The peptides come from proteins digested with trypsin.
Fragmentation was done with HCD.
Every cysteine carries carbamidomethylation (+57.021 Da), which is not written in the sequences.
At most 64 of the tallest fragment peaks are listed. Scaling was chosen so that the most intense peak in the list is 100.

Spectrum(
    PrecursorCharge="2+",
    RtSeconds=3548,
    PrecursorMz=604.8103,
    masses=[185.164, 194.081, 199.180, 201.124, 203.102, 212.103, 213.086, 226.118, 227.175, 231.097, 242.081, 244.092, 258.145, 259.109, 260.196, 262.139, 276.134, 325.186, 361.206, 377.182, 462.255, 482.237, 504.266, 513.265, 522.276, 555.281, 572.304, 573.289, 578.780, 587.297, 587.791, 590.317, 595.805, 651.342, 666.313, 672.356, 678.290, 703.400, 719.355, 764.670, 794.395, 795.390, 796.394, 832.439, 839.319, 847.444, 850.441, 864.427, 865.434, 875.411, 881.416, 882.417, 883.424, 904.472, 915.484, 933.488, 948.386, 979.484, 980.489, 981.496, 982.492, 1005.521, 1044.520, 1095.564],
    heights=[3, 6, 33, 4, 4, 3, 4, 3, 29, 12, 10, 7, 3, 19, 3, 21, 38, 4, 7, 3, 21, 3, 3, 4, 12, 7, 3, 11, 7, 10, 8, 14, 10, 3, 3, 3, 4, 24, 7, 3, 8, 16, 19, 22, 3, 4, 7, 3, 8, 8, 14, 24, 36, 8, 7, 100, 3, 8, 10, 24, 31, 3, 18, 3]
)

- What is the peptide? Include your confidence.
  1. FQTEIQTVN[Deamidated]K, almost certain

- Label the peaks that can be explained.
  933.488 is y8 | 276.134 is b2 | 703.400 is y6 | 832.439 is y7 | 262.139 is y2 | 462.255 is y4 | 259.109 is b2-NH3 | 590.317 is y5 | 522.276 is y9-H2O^2+ | 231.097 is TE internal | 573.289 is y5-NH3 | 595.805 is p-H2O^2+ | 915.484 is y8-H2O | 361.206 is y3 | 201.124 is TV internal | 213.086 is TE-H2O internal | 203.102 is TE-CO internal | 572.304 is y5-H2O | 377.182 is b3

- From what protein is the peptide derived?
  Aspartate--tRNA ligase, cytoplasmic (DARS1, P14868), residues 321 to 330.

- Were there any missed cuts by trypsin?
  None present.